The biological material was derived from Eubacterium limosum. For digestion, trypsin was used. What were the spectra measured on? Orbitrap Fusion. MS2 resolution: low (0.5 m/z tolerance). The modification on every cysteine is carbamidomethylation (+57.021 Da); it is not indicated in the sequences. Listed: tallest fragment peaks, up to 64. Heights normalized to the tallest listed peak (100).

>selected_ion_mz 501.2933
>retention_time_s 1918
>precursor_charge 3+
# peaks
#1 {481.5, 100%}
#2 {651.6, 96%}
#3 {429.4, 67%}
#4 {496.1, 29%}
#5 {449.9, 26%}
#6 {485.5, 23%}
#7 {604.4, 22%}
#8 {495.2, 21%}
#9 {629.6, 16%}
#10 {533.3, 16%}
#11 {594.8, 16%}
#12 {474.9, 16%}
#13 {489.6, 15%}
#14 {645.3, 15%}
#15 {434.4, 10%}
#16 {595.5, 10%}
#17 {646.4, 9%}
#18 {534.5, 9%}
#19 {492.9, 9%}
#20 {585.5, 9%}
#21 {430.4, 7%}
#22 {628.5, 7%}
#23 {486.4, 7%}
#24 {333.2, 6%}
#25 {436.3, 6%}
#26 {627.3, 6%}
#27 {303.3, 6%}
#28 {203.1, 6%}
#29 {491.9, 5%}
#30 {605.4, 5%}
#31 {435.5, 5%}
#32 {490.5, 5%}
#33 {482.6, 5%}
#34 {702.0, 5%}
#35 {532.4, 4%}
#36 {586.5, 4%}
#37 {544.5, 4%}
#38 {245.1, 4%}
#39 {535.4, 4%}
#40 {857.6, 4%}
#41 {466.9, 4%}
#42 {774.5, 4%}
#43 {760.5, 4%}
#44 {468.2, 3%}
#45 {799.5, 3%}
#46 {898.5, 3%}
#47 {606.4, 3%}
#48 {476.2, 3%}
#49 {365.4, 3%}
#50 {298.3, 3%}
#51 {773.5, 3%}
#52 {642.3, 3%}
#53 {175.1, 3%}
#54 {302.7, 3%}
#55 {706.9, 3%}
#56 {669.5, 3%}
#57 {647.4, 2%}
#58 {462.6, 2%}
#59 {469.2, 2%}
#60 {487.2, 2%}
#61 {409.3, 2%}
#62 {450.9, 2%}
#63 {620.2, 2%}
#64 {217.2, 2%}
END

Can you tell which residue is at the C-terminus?
Lysine, K.

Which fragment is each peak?
333.2 y3+ +SVK; 434.4 y4+ +T; 533.3 y5+ +V; 604.4 y6+ +A; 760.5 y8+ +GV; 857.6 y9+ +P; 429.4 y9++; 629.6 y13++; 245.1 b2+ +IM; 532.4 b5+ +LSS; 645.3 b6+ +L; 799.5 b8+ +PG; 898.5 b9+ +V; 449.9 b9++; 485.5 b10++ +A; 585.5 b12++ +VT; 217.2 a2+; 495.2 precursor-H2O+++; 605.4 y6+ 13C

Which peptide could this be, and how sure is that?
IMLSSLPGVAVTSVK
How sure: secure, 99%

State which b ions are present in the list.
b2, b5, b6, b8, b9, b10 and b12.